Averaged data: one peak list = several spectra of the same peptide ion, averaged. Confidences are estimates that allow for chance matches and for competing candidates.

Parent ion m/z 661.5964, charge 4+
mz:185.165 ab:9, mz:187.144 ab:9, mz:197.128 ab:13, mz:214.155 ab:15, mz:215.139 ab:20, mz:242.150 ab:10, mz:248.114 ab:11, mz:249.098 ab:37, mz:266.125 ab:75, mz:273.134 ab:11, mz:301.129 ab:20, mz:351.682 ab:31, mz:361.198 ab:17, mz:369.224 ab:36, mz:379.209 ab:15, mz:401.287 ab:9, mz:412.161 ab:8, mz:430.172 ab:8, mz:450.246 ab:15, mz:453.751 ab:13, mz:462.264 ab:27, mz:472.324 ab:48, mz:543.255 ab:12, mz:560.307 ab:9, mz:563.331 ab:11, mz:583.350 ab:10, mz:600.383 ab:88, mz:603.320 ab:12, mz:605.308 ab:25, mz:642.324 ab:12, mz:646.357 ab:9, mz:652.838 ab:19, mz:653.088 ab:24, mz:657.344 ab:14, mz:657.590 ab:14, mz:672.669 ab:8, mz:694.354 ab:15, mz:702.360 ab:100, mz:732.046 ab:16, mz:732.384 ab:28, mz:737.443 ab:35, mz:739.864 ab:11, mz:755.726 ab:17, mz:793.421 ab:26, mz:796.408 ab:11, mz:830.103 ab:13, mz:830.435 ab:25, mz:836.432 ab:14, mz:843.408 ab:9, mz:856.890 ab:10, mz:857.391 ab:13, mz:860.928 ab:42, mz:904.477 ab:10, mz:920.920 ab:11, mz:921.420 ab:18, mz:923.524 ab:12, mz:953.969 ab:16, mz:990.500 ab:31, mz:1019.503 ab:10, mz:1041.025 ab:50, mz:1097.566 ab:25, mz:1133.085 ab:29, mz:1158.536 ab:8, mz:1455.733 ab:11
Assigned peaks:
  600.383 y5
  266.125 b2
  1041.025 y17(2+)
  472.324 y4
  860.928 b15(2+)
  249.098 b2-NH3
  369.224 y6(2+)
  737.443 y6
  990.500 y16(2+)
  1133.085 y19(2+)
  732.384 y18(3+) isotope
  462.264 y7(2+)
  793.421 y20(3+)
  1097.566 y18(2+)
  215.139 internal LT
  755.726 y19(3+)
  732.046 y18(3+)
  953.969 b16(2+)
  450.246 b4
  694.354 y17(3+)
  214.155 internal QL-CO
  379.209 b3
  657.590 p-NH3(4+) isotope
  657.344 p-NH3(4+)
  836.432 b8
  197.128 internal LT-H2O
  453.751 y7-NH3(2+)
  603.320 y14(3+)
  923.524 y7
  739.864 b13(2+)
  563.331 b5
  248.114 b2-H2O
  796.408 b14(2+)
  242.150 internal QL
  904.477 y14(2+)
  401.287 y3
  187.144 internal LT-CO
  560.307 y13(3+)
Peptide call: HQLALTGDEDRLELEWHQALLR (99%)
Modifications: none
Elemental formula: C116H183N35O36
Calculated monoisotopic mass: 2642.3565 Da
Matched intensity: 66%

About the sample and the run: In terms of species, the sample is from Escherichia coli. Fragment ions were generated by HCD.